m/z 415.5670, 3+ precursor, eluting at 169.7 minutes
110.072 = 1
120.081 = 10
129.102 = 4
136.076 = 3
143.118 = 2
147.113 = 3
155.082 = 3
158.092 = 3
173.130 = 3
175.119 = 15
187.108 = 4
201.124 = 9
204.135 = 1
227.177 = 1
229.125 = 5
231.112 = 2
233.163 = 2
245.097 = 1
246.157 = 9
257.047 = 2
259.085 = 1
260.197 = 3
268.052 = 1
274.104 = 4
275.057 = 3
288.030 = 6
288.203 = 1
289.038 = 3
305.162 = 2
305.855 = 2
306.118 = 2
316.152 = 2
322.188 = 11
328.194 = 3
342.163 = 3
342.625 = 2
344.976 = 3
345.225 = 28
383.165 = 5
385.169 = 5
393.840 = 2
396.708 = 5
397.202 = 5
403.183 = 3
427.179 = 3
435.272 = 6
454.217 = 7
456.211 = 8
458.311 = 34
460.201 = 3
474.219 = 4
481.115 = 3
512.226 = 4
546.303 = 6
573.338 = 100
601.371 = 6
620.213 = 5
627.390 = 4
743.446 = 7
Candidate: VSLSDAVDLVAR (confidence 99%)
Mods: none
Formula: C53H93N15O19
Calculated mass: 1243.6772 Da
Error: +1.6 ppm
Intensity explained: 57%
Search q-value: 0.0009
Measured neutral mass: 1243.679 Da
Order not fixed by the main ion series: V1-S2, L3-D5, A6-V7
Fragment ions: [(158.092, "y1-17"), (173.130, "int(SL-28)"), (175.119, "y1"), (187.108, "b2"), (201.124, "int(SL)"), (246.157, "y2"), (274.104, "int(SDA)"), (316.152, "int(LSD)"), (345.225, "y3"), (403.183, "int(SLSD)"), (458.311, "y4"), (573.338, "y5"), (743.446, "y7")]

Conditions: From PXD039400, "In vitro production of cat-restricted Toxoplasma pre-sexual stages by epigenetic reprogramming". Species in the dataset: Homo sapiens and Toxoplasma gondii RH. Infected human fibroblasts were lysed in cell lysis buffer. Proteins were stacked on a NuPAGE gel and digested in-gel with trypsin. NanoLC-MS/MS used a 200 cm µPAC column, a 360-min gradient and a Q Exactive HF. Recorded for this sample: strain: RH AP2XII-1 mAID / AP2XI-2 mAID; material: infected human foreskin fibroblast cells; genotype: AP2XII-1 and AP2XI-2 conditional double knockdown (auxin-inducible degron); treatment: indole-3-acetic acid (AP2 depletion); time: 48 h; medium: DMEM with 10% fetal bovine serum. Digest: trypsin. What were the spectra measured on? Q Exactive HF.